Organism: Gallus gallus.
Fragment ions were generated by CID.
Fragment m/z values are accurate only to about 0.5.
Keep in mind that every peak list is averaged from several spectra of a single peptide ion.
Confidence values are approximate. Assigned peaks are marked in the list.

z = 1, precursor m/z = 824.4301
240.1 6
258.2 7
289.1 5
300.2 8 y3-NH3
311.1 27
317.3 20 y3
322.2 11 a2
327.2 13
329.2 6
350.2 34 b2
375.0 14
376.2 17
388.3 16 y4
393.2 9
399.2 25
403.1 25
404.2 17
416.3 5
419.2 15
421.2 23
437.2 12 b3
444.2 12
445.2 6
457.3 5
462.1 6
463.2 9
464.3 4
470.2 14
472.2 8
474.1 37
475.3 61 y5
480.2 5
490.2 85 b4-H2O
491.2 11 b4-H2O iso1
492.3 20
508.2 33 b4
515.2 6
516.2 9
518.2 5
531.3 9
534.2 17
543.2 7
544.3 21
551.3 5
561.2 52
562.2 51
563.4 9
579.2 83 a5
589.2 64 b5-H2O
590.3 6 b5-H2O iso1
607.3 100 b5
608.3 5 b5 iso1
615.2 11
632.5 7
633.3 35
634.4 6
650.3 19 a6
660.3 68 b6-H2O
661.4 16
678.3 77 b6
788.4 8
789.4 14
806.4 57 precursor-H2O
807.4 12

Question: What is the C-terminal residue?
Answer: Lysine, written K.

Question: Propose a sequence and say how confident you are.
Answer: YWSAVAK
Estimated confidence: secure

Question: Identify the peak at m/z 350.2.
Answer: m/z 350.2 is b2: the first 2 residues (YW), charge 1+.